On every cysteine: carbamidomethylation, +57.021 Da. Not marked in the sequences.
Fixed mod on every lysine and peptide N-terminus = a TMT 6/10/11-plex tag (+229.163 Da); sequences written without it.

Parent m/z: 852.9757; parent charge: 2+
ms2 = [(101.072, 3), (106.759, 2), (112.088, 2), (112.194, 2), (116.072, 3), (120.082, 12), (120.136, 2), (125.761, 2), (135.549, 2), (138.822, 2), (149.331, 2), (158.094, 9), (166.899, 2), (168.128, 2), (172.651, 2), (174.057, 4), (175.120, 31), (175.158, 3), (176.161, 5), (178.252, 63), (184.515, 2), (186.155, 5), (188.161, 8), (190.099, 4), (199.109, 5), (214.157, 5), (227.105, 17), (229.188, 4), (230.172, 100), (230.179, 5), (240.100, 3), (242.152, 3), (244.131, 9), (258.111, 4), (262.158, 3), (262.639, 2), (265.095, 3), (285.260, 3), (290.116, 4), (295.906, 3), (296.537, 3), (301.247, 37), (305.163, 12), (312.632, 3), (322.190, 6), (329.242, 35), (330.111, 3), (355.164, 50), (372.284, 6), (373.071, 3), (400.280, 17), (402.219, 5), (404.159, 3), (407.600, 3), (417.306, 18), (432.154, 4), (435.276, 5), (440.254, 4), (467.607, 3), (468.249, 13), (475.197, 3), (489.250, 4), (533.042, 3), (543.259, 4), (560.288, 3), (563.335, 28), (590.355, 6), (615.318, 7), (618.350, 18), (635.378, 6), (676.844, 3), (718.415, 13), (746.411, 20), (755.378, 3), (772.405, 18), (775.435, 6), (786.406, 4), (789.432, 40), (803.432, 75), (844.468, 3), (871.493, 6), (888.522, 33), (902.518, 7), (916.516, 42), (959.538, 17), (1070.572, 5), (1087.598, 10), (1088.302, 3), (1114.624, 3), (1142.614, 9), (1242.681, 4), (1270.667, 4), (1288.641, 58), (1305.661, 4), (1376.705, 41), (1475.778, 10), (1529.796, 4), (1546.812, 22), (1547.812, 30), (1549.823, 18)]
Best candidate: VAW[+31.9898]QGIPEQLFR 0.90
Theoretical neutral mass: 1703.9198 Da
Protein match: ABC transporter related (Dhaf_3888, B8FSB6)
Protein's organism: Desulfitobacterium hafniense
Annotation: {"y1": 175.120, "y2": 322.190, "y3": 435.276, "y4": 563.335, "y6": 789.432, "y7": 902.518, "y8": 959.538, "y9": 1087.598, "y10": 1305.661, "y11": 1376.705, "b1": 329.242, "b2": 400.280, "b3": 618.350, "b4": 746.411, "b5": 803.432, "b6": 916.516, "b8": 1142.614, "b9": 1270.667, "y1-NH3": 158.094, "y2-NH3": 305.163, "y6-NH3": 772.405, "y9-NH3": 1070.572, "y10-NH3": 1288.641, "b5-NH3": 786.406, "a1": 301.247, "a2": 372.284, "a3": 590.355, "a4": 718.415, "a5": 775.435, "a6": 888.522, "a8": 1114.624, "a9": 1242.681, "parent-NH3²⁺": 844.468, "int. PE-CO": 199.109, "int. QL-CO": 214.157, "int. PE": 227.105, "int. EQ-H2O": 240.100, "int. QL": 242.152, "int. EQ": 258.111, "int. AW[+31.9898]": 290.116, "int. PEQ": 355.164, "int. W[+31.9898]QG": 404.159, "int. IPEQ": 468.249, "int. AW[+31.9898]QG": 475.197, "int. PEQLF": 615.318, "imm Q": 101.072, "imm R-NH3": 112.088, "imm F": 120.082, "whole tag": 230.172}

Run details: The sample derives from Desulfitobacterium hafniense DCB-2. The sample: strain: DCB-2; material: cells; extract: OFF-Gel peptide fraction; fraction: 07. The sample was digested using trypsin. Instrument and fragmentation method: Orbitrap Fusion Lumos, HCD.